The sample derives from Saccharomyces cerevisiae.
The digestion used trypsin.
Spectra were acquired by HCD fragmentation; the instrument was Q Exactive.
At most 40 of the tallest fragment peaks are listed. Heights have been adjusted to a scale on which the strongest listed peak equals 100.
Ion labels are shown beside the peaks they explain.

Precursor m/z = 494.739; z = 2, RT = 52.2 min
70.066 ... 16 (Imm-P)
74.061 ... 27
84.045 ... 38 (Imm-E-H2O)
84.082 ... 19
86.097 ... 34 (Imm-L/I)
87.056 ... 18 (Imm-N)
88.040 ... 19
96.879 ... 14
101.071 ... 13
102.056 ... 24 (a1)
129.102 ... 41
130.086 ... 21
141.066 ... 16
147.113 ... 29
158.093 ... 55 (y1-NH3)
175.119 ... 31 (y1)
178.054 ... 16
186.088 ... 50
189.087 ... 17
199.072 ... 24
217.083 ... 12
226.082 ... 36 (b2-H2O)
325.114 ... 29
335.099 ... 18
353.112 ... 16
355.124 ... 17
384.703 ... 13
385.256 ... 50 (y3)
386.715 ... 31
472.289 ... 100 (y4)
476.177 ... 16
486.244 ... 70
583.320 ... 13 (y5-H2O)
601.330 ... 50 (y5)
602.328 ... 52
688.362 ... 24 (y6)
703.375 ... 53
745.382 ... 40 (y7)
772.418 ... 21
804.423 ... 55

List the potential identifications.
ENGSESPLR - near certain, 99%

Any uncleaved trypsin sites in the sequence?
Zero missed sites.

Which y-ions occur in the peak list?
y1, y3, y4, y5, y6 and y7.